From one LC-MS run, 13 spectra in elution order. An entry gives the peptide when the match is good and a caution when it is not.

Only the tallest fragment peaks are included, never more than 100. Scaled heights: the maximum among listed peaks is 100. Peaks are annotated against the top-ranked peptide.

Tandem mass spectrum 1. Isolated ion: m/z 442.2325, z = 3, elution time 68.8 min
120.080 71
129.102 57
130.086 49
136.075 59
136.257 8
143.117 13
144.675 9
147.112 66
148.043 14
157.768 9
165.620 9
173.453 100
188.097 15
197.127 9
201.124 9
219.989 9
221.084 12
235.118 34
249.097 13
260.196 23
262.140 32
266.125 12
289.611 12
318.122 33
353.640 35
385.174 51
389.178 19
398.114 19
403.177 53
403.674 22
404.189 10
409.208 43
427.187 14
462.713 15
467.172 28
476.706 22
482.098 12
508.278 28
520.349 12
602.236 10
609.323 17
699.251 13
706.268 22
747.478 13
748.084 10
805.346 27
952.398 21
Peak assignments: none made
ID: no peptide assigned

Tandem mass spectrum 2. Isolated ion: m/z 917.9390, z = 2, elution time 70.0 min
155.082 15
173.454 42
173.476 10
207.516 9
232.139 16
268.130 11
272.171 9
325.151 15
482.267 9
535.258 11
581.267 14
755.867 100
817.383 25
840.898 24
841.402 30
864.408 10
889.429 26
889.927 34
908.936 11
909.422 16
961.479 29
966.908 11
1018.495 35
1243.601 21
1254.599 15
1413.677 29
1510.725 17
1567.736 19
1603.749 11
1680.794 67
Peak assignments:
- b2, 155.082
- y2, 232.139
- b3, 268.130
- b4, 325.151
- b6, 535.258
- y5, 581.267
- y15²⁺, 755.867
- b9, 817.383
- y17²⁺, 840.898
- y17²⁺ 13C, 841.402
- y8, 864.408
- y18²⁺, 889.429
- y18²⁺ 13C, 889.927
- precursor-H2O²⁺, 908.936
- precursor-NH3²⁺, 909.422
- y9, 961.479
- y10, 1018.495
- y12, 1243.601
- b14, 1254.599
- y14, 1413.677
- y15, 1510.725
- y16, 1567.736
- b17, 1603.749
- y17, 1680.794
ID: GPP[+15.9949]GPP[+15.9949]GPQGPP[+15.9949]GIGYEGR
How sure: fair

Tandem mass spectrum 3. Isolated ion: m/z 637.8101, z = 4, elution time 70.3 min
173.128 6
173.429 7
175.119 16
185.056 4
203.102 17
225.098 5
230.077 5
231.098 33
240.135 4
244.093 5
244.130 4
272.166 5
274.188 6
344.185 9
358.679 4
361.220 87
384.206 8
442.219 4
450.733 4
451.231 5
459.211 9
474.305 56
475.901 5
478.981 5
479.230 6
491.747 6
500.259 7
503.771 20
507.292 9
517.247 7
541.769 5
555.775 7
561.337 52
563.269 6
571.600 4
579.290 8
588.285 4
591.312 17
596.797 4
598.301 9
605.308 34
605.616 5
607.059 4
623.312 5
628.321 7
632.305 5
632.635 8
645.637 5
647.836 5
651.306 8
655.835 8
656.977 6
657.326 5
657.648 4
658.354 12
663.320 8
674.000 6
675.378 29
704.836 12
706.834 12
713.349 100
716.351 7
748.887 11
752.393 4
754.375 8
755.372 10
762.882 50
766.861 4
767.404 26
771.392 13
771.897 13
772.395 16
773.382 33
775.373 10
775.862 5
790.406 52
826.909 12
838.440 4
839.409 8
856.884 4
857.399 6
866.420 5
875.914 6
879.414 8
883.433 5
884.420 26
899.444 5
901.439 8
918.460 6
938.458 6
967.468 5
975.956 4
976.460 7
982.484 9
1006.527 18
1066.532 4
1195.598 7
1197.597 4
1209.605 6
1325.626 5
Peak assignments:
- y1, 175.119
- a2, 203.102
- b2, 231.098
- y5-H2O²⁺, 272.166
- y2, 274.188
- b3, 344.185
- y3, 361.220
- y8-H2O²⁺, 450.733
- b4, 459.211
- y4, 474.305
- b8²⁺, 479.230
- y5, 561.337
- y6-NH3, 658.354
- y6, 675.378
- y7-H2O, 772.395
- y20³⁺, 773.382
- y7, 790.406
- y8-NH3, 901.439
- y8, 918.460
ID: TEIDK[+58.0055]PSQMQVTDVQDNSISVR
How sure: speculative

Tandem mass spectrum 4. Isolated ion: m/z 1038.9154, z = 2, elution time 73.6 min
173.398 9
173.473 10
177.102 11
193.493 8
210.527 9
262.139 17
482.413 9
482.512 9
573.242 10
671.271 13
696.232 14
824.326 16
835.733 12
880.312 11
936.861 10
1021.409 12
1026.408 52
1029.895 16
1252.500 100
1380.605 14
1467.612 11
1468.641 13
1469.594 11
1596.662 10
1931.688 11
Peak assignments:
- a2, 177.102
- y2, 262.139
- y5, 671.271
- b6, 696.232
- b7, 824.326
- y8, 1026.408
- precursor-NH3²⁺, 1029.895
- y10, 1252.500
- y11, 1380.605
- y12, 1467.612
- y13, 1596.662
ID: GFNC[+58.0055]ESKPEPEETC[+58.0055]FDK selected as M+1
How sure: good
Monoisotopic mass: 2074.8136 Da; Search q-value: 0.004; Order taken from the database: G1-C4, P8-E9, P10-E12, T13-F15, D16-K17

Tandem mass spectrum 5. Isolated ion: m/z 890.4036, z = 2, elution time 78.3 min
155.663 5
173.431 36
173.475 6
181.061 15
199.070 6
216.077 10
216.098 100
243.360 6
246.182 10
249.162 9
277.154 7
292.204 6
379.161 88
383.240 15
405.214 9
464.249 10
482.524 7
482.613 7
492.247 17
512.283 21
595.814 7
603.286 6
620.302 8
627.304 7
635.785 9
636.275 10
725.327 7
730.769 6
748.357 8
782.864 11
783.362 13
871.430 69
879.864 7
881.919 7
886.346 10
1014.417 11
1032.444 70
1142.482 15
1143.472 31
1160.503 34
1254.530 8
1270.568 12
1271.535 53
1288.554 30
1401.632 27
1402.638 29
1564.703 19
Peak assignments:
- b2-NH3, 199.070
- b2, 216.098
- y2, 246.182
- internal-YL, 277.154
- b3, 379.161
- y3, 383.240
- internal-QYL, 405.214
- a4, 464.249
- b4, 492.247
- y4, 512.283
- b5-NH3, 603.286
- b5, 620.302
- y5, 627.304
- y10-H2O²⁺, 635.785
- y10-NH3²⁺, 636.275
- internal-PFDEHV, 725.327
- b6, 748.357
- y12²⁺, 782.864
- y12²⁺ 13C, 783.362
- y7, 871.430
- y8-H2O, 1014.417
- y8, 1032.444
- y9-H2O, 1142.482
- y9-NH3, 1143.472
- y9, 1160.503
- y10-H2O, 1270.568
- y10-NH3, 1271.535
- y10, 1288.554
- y11, 1401.632
- y11 13C, 1402.638
- y12, 1564.703
ID: SQYLQQC[+58.0055]PFDEHVK
How sure: firm
Monoisotopic mass: 1778.7934 Da; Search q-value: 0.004; Peptide ends: one end was not made by the enzyme; Order taken from the database: S1-Q2, P8-F9, V13-K14

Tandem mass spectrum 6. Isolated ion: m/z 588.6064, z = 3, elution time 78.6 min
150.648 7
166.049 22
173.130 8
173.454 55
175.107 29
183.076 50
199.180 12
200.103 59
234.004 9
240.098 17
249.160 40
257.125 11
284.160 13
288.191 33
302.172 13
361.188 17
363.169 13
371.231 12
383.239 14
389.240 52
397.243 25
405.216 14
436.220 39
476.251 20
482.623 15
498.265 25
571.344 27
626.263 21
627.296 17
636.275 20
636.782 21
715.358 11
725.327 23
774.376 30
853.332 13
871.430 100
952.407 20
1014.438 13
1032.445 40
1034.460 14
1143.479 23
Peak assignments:
- b2-NH3, 183.076
- b2, 200.103
- internal-QQ, 257.125
- b3, 363.169
- y3, 383.239
- internal-QYL, 405.216
- y7²⁺, 436.220
- b4, 476.251
- y4, 498.265
- y10-NH3²⁺, 636.275
- y10-NH3²⁺ 13C, 636.782
- internal-PFEDHV, 725.327
- y6, 774.376
- y7, 871.430
- y8-H2O, 1014.438
- y8, 1032.445
- y9-NH3, 1143.479
ID: AQYLQQC[+58.0055]PFEDHVK
How sure: firm
Monoisotopic mass: 1762.7985 Da; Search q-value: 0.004; Peptide ends: one end was not made by the enzyme; Order taken from the database: A1-Q2, F9-E10, H12-K14

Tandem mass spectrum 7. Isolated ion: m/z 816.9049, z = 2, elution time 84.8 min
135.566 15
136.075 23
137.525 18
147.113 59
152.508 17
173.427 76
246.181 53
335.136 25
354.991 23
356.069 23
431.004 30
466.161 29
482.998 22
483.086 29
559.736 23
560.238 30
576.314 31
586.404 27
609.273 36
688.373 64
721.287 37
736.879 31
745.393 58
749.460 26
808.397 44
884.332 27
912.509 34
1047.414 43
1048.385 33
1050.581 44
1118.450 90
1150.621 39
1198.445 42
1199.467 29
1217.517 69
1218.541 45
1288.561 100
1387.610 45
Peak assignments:
- Y immonium, 136.075
- y1, 147.113
- y2, 246.181
- b4-NH3, 466.161
- b9²⁺, 559.736
- b9²⁺ 13C, 560.238
- b10²⁺, 609.273
- y12²⁺, 688.373
- b6, 721.287
- y13-NH3²⁺, 736.879
- y13²⁺, 745.393
- y7, 749.460
- precursor-NH3²⁺, 808.397
- y8, 912.509
- b8, 1047.414
- b9, 1118.450
- y10, 1150.621
- b10, 1217.517
- b11, 1288.561
- b12, 1387.610
ID: [+27.9949]-DNPQTHYYAVAVVK
How sure: good
Monoisotopic mass: 1631.7944 Da; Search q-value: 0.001; Order taken from the database: P3-Q4, T5-H6

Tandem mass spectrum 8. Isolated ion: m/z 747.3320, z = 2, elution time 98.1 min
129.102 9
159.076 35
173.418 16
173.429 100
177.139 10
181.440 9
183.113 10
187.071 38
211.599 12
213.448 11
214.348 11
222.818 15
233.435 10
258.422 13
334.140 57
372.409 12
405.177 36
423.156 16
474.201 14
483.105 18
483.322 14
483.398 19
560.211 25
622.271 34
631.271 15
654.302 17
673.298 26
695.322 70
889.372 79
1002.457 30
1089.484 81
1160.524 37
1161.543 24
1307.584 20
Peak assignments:
- y1-H2O, 129.102
- a2, 159.076
- b2, 187.071
- b3, 334.140
- b4, 405.177
- y3, 423.156
- b5-H2O, 474.201
- y4, 560.211
- y11²⁺, 654.302
- y5, 673.298
- y7, 889.372
- y8, 1002.457
- y9, 1089.484
- y10, 1160.524
- y11, 1307.584
ID: [+27.9949]-GTFASLSELHC[+58.0055]DK
How sure: good
Next best: GT[+27.9949]FASLSELHC[+58.0055]DK - speculative
Monoisotopic mass: 1492.6504 Da; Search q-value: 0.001; Order taken from the database: G1-T2, S7-E8, C11-K13

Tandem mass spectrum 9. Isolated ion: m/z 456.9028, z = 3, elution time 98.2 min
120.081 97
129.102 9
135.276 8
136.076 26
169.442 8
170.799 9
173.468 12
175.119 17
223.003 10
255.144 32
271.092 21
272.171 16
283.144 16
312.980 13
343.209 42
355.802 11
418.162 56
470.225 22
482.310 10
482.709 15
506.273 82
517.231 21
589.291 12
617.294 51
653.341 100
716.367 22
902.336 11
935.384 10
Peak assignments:
- F immonium, 120.081
- Y immonium, 136.076
- y1, 175.119
- y2-NH3, 255.144
- y2, 272.171
- y3, 343.209
- b4, 470.225
- y4, 506.273
- b5, 617.294
- y5, 653.341
- b6, 716.367
ID: K[+58.0055]APDFVFYAPR
How sure: tentative

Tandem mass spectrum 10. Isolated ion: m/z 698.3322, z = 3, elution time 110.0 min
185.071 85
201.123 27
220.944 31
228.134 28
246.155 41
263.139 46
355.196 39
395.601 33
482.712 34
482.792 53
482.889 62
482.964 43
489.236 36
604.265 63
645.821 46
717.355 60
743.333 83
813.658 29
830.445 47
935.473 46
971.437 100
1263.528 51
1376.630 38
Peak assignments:
- y2, 246.155
- y4, 489.236
- y5, 604.265
- y6, 717.355
- b7, 743.333
- y7, 830.445
- b9, 971.437
- b11, 1263.528
- b12, 1376.630
ID: RAEDGS[+27.9949]VIDYELIDQDAR
How sure: speculative

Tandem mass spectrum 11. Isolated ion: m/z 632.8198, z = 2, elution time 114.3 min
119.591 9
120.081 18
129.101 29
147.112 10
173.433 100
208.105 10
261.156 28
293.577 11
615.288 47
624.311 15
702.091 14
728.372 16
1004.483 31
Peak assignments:
- F immonium, 120.081
- y1-H2O, 129.101
- y1, 147.112
- y2, 261.156
- b5, 615.288
- precursor-NH3²⁺, 624.311
- b6, 728.372
- b8, 1004.483
ID: [+27.9949]-RAPFDLFENK
How sure: speculative

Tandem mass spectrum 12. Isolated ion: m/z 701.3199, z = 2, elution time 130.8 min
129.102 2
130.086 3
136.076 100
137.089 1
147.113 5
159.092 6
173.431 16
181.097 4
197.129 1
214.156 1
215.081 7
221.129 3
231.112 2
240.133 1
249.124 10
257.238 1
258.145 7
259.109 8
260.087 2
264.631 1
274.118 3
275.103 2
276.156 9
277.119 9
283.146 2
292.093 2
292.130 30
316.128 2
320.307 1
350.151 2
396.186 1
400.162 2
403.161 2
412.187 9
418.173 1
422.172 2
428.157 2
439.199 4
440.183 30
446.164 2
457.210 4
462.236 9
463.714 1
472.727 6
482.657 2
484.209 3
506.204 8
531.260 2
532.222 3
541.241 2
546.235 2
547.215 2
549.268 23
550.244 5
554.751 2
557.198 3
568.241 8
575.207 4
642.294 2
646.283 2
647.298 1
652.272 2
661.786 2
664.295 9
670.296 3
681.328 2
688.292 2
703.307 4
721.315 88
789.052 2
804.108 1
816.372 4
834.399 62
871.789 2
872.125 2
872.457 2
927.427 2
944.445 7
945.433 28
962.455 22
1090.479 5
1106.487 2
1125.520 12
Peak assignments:
- y1-H2O, 129.102
- y1-NH3, 130.086
- Y immonium, 136.076
- y1, 147.113
- W immonium, 159.092
- a2, 249.124
- y2-H2O, 258.145
- b2-H2O, 259.109
- internal-GDS, 260.087
- internal-SW, 274.118
- y2, 276.156
- b2, 277.119
- internal-YQ, 292.130
- internal-WE, 316.128
- internal-SWE, 403.161
- a3, 412.187
- b3-H2O, 422.172
- internal-FYQ, 439.199
- b3, 440.183
- internal-GDSW, 446.164
- y3, 462.236
- y8-H2O²⁺, 472.727
- y4-H2O, 531.260
- y4, 549.268
- y9-NH3²⁺, 554.751
- b4, 568.241
- y5-H2O, 646.283
- y5, 664.295
- b5, 681.328
- y6-H2O, 703.307
- y6, 721.315
- y7, 834.399
- y8-H2O, 944.445
- y8-NH3, 945.433
- y8, 962.455
- y9, 1125.520
ID: [+27.9949]-TFYQIGDSWEK
How sure: good
Monoisotopic mass: 1400.6248 Da; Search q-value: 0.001; Order taken from the database: T1-F2

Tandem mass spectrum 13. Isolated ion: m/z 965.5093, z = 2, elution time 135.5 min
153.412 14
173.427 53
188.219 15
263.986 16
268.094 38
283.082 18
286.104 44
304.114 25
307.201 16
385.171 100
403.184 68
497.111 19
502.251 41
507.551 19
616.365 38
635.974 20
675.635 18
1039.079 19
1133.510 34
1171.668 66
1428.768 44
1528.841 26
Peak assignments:
- b3-H2O, 286.104
- b3, 304.114
- b4-H2O, 385.171
- b4, 403.184
- b5, 502.251
- y5, 616.365
- y11, 1171.668
- y13, 1428.768
ID: [+27.9949]-STSVVEQGGIQTVDQLIK
How sure: speculative
Next best: STS[+27.9949]VVEQGGIQTVDQLIK - speculative; S[+27.9949]TSVVEQGGIQTVDQLIK - speculative

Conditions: Source species: Mus musculus. EV proteins from 200 ml conditioned medium; 20 µg in-gel stacking, DTT reduction, alkylation, trypsin; C18 nanoLC 3 h gradient; Orbitrap Fusion DDA, MS1 120k, HCD 15k, top speed. Digestion protease: trypsin. Run on Orbitrap Fusion.